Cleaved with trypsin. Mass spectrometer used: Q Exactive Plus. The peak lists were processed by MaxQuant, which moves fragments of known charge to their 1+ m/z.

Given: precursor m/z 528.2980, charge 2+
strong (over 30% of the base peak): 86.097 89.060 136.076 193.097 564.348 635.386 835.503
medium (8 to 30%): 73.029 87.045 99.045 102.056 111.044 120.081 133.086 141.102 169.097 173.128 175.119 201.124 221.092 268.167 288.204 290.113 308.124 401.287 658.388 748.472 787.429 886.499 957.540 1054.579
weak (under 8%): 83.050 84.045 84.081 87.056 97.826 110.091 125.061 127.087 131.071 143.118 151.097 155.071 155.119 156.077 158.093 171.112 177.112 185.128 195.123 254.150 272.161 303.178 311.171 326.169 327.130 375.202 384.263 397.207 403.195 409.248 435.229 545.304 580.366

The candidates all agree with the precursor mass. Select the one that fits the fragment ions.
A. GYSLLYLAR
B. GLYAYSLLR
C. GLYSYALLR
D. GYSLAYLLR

Result: D, GYSLAYLLR. b and y ions that find a matching peak: 6 for A, 4 for B, 5 for C and 9 for D.

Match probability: 99%
What each peak is: immonium L/I (86.097), immonium Y (136.076), y(1)-NH3 (158.093), internal SL-CO (173.128), y(1) (175.119), internal LA (185.128), a(2) (193.097), internal SL (201.124), b(2) (221.092), internal SLA-H2O (254.150), internal SLA (272.161), y(2) (288.204), b(3)-H2O (290.113), b(3) (308.124), y(3)-NH3 (384.263), y(3) (401.287), b(4)-H2O (403.195), y(7)-H2O++ (409.248), y(4) (564.348), y(5) (635.386), y(6) (748.472), y(7) (835.503)